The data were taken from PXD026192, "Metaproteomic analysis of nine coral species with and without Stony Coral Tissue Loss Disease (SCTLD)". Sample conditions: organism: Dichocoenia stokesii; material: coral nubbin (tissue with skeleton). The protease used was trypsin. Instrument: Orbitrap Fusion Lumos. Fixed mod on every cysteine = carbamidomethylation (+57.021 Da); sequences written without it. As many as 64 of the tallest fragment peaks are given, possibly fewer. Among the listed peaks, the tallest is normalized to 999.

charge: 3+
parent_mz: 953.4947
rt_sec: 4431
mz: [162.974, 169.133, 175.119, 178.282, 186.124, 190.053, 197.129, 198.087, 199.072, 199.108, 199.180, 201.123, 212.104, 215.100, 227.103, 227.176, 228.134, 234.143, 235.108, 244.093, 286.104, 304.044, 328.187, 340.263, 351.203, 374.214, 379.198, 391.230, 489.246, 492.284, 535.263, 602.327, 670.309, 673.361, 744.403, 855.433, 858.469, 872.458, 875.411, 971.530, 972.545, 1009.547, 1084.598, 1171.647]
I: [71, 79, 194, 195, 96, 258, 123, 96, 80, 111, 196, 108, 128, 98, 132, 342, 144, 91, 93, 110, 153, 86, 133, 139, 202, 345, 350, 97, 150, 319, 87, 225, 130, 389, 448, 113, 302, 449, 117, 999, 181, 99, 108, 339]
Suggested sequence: ILLLDEATSALDSESESIVQAALDQAR (good)
Mods: none
Calculated mass: 2857.4557 Da
Precursor mass error: +2.3 ppm
Observed mass: 2857.462 Da
Residues the ladder does not order: L4-E16, Q25-A26
Peak assignments: 175.12 [y1]; 199.18 [a2]; 201.12 [internal SI]; 227.18 [b2]; 228.13 [internal VQ]; 244.09 [internal DQ]; 340.26 [b3]; 374.21 [y3]; 489.25 [y4]; 602.33 [y5]; 673.36 [y6]; 744.40 [y7]; 855.43 [y8-NH3]; 872.46 [y8]; 971.53 [y9]; 1009.55 [b10-H2O]; 1084.60 [y10]; 1171.65 [y11]